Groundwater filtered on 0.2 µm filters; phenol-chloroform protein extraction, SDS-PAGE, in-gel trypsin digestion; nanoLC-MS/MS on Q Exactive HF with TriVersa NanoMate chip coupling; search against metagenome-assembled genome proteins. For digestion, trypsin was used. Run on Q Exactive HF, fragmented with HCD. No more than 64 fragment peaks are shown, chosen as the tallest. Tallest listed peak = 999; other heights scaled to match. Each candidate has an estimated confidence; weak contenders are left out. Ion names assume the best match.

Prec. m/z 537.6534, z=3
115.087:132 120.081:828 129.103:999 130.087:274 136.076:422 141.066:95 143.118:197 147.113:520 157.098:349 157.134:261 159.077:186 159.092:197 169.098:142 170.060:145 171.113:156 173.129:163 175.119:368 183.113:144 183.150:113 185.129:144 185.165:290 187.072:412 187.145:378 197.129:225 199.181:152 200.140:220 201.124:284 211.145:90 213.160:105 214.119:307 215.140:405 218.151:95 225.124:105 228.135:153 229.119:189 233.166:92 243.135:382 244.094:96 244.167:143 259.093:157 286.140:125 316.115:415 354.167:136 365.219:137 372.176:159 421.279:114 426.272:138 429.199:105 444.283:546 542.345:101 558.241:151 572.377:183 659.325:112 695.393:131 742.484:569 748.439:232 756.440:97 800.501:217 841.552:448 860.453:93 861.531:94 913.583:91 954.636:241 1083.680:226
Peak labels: 147.113 is y1, 444.283 is y4, 572.377 is y5, 742.484 is y7, 841.552 is y8, 421.279 is y8++, 954.636 is y9, 1083.680 is y10, 542.345 is y10++, 756.440 is y14++, 157.098 is b2, 286.140 is b3, 130.087 is y1-NH3, 426.272 is y4-H2O, 129.103 is a2, 316.115 is internal GEE, 354.167 is internal EEI-H2O, 372.176 is internal EEI, 429.199 is internal GEEI
Putative IDs:
1. VGEEIEIVGLKPTVK (prob. 99%)
Mods: none
Cleavages seen: 10 of 14
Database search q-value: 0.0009
Observed mass: 1609.938 Da